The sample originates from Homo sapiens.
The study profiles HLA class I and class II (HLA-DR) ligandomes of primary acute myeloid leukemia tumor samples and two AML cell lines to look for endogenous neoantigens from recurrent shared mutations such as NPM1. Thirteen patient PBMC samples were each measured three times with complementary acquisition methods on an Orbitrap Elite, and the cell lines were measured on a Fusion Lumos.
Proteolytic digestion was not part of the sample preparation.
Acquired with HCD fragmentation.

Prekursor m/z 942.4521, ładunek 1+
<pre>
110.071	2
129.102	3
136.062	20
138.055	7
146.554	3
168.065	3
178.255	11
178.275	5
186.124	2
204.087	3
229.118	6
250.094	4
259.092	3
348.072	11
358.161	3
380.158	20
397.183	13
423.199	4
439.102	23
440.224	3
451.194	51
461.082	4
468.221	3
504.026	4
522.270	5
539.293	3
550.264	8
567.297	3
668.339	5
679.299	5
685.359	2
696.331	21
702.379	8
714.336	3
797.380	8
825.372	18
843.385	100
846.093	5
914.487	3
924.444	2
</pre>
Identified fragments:
* 702.379 = y6
* 397.183 = b3
* 468.221 = b4
* 696.331 = b6
* 825.372 = b7
* 229.118 = y2-H2O
* 358.161 = y3-H2O
* 451.194 = b4-NH3
* 550.264 = b5-NH3
* 679.299 = b6-NH3
* 440.224 = a4
* 668.339 = a6
* 797.380 = a7
* 924.444 = precursor-H2O
Putative IDs:
1. [Gln->pyro-Glu]-QERAVEEV	99%
PTMs: cyclisation to pyroglutamate on the N-terminus | Formula: C39H63N11O16 | Monoisotopic mass: 941.4454 Da | Mass error: -0.6 ppm | Bonds covered: 5 of 7 | Order taken from the database: Q1-E2, V5-E6